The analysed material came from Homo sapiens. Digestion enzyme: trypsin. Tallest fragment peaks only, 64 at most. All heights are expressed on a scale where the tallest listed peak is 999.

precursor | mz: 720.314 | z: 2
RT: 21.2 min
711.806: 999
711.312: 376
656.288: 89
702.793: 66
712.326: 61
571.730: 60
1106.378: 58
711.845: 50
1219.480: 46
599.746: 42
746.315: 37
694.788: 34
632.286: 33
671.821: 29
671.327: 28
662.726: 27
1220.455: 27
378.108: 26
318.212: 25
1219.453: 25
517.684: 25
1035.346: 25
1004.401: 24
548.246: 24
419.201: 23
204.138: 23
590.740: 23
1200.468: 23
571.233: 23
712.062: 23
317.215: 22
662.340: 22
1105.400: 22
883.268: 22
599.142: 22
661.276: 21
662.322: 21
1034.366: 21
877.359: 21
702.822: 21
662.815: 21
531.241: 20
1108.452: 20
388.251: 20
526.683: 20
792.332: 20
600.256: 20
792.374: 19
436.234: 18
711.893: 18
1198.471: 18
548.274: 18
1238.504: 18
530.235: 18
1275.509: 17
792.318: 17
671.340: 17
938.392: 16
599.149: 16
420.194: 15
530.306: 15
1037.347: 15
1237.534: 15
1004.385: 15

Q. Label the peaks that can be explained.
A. 711.806 (prec-NH3²⁺), 711.312 (prec-H2O²⁺), 656.288 (y11²⁺), 1106.378 (b9-NH3), 1219.480 (b10-NH3), 599.746 (y10²⁺), 746.315 (y6), 671.327 (prec-H3PO4²⁺), 517.684 (b8-H2O²⁺), 1035.346 (b8-NH3), 1004.401 (y8), 548.246 (b5-NH3), 419.201 (b4-NH3), 590.740 (y10-H2O²⁺), 571.233 (y9²⁺), 317.215 (y3), 1105.400 (b9-H2O), 1034.366 (b8-H2O), 388.251 (y4), 526.683 (b8²⁺), 436.234 (b4), 1198.471 (y10), 1275.509 (b11-H2O), 792.318 (b7-NH3)

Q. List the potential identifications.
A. QLGHEEDY[Phospho]ALGK
Probability: 0.99
Other contenders: none in contention

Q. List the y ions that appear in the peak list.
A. y3, y4, y6, y8, y9, y10 and y11.

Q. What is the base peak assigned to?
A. The ion at m/z 711.806 is prec-NH3²⁺, corresponding to the whole peptide after loss of ammonia.

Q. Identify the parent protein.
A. Beta-adrenergic receptor kinase 1 (GRK2, P25098), residues 546 to 557 (shared; other genes: 1).

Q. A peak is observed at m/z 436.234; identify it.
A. m/z 436.234: b4, the first 4 residues (QLGH), charge 1+.